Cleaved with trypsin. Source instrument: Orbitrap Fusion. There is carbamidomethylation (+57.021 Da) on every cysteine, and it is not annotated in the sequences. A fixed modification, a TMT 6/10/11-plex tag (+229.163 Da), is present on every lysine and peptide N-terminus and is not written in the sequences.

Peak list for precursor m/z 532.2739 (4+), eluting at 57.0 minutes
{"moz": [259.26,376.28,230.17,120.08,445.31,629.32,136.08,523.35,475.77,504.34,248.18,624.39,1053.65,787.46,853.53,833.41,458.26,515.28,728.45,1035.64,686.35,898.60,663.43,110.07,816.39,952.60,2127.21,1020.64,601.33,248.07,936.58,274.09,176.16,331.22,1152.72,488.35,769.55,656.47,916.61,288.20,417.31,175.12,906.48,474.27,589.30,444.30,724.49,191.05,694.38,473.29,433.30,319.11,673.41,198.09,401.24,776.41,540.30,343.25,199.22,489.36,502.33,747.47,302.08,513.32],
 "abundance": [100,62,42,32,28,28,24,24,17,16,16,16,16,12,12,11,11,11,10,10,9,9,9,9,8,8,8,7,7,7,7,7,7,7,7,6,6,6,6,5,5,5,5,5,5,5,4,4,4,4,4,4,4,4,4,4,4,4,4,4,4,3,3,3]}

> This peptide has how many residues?
16 amino acid residues.

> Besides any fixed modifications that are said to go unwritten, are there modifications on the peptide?
None to report.

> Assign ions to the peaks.
376.28  y1
523.35  y2
624.39  y3
787.46  y4
401.24  b3
458.26  b4
515.28  b5
629.32  b6
833.41  b8
816.39  b8-NH3
601.33  a6
120.08  imm F
136.08  imm Y
230.17  intact tag

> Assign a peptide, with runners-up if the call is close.
GGGGGNFGYNTQYTFK
Reliability: firm, 99%

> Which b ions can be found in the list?
b3, b4, b5, b6 and b8.

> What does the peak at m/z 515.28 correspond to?
The ion observed at m/z 515.28 is b5. It represents the first 5 residues (GGGGG), charge 1+.